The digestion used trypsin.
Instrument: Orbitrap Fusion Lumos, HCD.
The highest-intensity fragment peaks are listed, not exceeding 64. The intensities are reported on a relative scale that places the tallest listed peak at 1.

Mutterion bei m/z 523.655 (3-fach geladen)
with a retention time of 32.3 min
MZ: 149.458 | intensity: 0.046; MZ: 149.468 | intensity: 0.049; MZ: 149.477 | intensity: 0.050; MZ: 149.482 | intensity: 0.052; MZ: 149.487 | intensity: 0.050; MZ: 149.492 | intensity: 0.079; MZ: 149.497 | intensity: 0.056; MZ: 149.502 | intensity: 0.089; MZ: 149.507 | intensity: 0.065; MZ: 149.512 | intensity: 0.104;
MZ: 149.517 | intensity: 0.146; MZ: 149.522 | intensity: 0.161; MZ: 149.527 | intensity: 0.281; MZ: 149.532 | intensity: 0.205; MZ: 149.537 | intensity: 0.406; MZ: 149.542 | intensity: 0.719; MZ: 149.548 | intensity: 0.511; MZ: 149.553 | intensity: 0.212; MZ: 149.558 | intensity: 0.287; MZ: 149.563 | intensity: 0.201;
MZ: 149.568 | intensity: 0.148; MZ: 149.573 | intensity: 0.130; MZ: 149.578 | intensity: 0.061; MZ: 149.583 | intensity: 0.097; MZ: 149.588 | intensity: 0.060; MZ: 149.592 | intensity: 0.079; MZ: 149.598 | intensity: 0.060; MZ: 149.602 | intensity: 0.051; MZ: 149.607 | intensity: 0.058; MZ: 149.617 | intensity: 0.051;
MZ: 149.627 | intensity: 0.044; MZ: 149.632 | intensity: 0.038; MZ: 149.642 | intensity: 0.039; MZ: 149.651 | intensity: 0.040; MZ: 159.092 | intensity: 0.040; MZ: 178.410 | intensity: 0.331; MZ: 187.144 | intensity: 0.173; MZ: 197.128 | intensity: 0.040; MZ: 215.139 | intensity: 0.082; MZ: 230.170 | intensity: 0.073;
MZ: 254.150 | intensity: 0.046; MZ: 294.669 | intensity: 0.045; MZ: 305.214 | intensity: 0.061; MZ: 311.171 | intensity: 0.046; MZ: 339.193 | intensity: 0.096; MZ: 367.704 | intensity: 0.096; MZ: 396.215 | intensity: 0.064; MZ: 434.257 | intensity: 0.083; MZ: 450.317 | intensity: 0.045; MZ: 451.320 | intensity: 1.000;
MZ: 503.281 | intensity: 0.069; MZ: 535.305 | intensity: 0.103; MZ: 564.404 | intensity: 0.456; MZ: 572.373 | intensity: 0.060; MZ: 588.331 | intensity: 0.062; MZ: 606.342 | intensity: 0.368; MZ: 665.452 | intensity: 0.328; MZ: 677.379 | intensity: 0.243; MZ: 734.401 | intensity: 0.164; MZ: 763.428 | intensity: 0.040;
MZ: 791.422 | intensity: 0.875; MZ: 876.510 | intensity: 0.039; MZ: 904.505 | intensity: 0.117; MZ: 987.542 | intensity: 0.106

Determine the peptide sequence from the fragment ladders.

The precursor is at m/z 523.655, its charge is 3+, and its neutral mass is 1567.943 Da.

For the y series, read from the C-terminus and start from water plus a proton (19.018):
y1 451.320: +432.302 = K(+304.21)
y2 564.404: +113.084 = L/I
y3 665.452: +101.048 = T
Last y -> MH+ (whole peptide): 903.50 = a gap, not read here

b series, read from the N-terminus, starting from a proton (1.007):
b1 434.257: +433.250 = E with the terminal +304.21
b2 535.305: +101.048 = T
b3 606.342: +71.037 = A
b4 677.379: +71.037 = A
b5 734.401: +57.022 = G
b6 791.422: +57.021 = G
b7 904.505: +113.083 = L/I
Last b ion to MH+ minus water: 646.43 = a gap, not read here

The peptide (tmtpro)-ETAAGGLTLK(tmtpro) is the match, with a theoretical mass of 1567.943 Da. These steps cannot tell L from I.

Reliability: 0.99
Assignments:
451.320	y1
564.404	y2
665.452	y3
434.257	b1
535.305	b2
606.342	b3
677.379	b4
734.401	b5
791.422	b6
904.505	b7
588.331	b3-H2O
987.542	b8-H2O
763.428	a6
876.510	a7
305.214	intact tag